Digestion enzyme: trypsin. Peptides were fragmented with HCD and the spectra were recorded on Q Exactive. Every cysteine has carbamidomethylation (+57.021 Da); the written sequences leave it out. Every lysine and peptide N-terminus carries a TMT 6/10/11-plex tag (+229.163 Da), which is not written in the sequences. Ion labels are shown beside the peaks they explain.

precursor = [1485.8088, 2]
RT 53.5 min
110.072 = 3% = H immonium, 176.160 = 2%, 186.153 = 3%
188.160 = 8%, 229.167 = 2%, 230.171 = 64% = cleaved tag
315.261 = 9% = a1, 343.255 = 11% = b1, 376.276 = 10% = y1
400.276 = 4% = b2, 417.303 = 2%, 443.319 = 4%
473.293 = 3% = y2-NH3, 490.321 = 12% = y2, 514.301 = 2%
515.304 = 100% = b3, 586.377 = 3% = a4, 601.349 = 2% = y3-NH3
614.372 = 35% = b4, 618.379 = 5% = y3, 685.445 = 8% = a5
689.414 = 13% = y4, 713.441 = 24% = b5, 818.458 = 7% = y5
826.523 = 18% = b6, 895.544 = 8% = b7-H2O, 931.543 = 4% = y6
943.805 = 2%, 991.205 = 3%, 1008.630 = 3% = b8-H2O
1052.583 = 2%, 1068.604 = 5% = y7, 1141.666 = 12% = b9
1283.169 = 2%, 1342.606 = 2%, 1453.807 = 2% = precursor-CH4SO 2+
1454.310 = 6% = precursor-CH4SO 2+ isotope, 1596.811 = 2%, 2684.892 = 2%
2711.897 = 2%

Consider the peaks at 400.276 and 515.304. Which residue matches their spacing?
The gap comes to 115.028. The residue that fits is aspartate (D), residue mass 115.027.

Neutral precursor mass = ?
2969.603 Da, the result of (m/z minus 1.00728) times 2.

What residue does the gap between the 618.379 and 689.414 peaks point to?
The residue matching the gap of 71.035 is alanine (A), residue mass 71.037.

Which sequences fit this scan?
IGDVVLSIDGISAQGM(+15.99)THLEAQNK
Conf.: 99%

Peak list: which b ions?
b1, b2, b3, b4, b5, b6 and b9.

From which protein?
PDZ and LIM domain protein 5 (Pdlim5, Q8CI51), residues 46 to 69.

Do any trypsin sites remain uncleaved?
There are none.